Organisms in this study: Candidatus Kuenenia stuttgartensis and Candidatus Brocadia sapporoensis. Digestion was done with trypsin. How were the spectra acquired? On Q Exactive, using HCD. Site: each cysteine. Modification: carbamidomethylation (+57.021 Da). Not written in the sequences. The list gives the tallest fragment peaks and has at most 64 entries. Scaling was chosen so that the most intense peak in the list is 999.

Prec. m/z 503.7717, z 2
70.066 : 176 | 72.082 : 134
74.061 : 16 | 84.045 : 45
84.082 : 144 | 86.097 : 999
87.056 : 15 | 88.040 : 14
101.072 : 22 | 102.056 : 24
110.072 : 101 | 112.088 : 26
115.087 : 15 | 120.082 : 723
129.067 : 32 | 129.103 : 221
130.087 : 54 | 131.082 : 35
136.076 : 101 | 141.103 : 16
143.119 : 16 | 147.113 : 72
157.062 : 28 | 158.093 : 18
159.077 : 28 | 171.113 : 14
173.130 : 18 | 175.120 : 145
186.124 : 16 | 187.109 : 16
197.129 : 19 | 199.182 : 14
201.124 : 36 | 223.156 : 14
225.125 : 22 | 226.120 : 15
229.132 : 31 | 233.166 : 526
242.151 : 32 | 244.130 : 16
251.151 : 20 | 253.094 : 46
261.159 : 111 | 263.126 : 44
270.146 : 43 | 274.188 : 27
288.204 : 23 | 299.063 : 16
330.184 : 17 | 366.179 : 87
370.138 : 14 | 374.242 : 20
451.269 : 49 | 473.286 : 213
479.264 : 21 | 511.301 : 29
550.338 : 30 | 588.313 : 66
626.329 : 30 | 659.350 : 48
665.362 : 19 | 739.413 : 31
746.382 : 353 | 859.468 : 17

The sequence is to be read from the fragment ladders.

For precursor m/z 503.7717 and charge 2+: neutral mass 1005.529 Da.

The y-ion series, read from the C-terminus, with a start of 19.018 (water plus a proton):
y1 175.120: +156.102 = R
y? 473.286: +298.166 = a gap, not read here
y? 588.313: +115.027 = D
y? 659.350: +71.037 = A
y? 746.382: +87.032 = S
y? 859.468: +113.086 = L/I
Mass difference, last y ion to MH+: 147.07 = F

These singly charged ions give only part of the sequence: FLSAD[298.166]R. I and L are not distinguished.

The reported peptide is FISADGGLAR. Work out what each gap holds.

298.166: GGLA, 298.164 by calculation
Total: 1005.524 Da calculated, 1005.529 Da from the precursor.

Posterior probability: 99%
Labelled peaks: 86.097 [imm L/I] | 120.082 [imm F] | 233.166 [a2] | 746.382 [y8] | 473.286 [y5] | 175.120 [y1] | 261.159 [b2] | 588.313 [y6] | 659.350 [y7] | 201.124 [IS internal] | 131.082 [SA-28 internal] | 242.151 [GLA internal] | 229.132 [y2-17] | 159.077 [SA internal] | 112.088 [imm R-17] | 158.093 [y1-17] | 173.130 [IS-28 internal] | 859.468 [y9] | 143.119 [GL-28 internal] | 171.113 [GL internal] | 88.040 [imm D]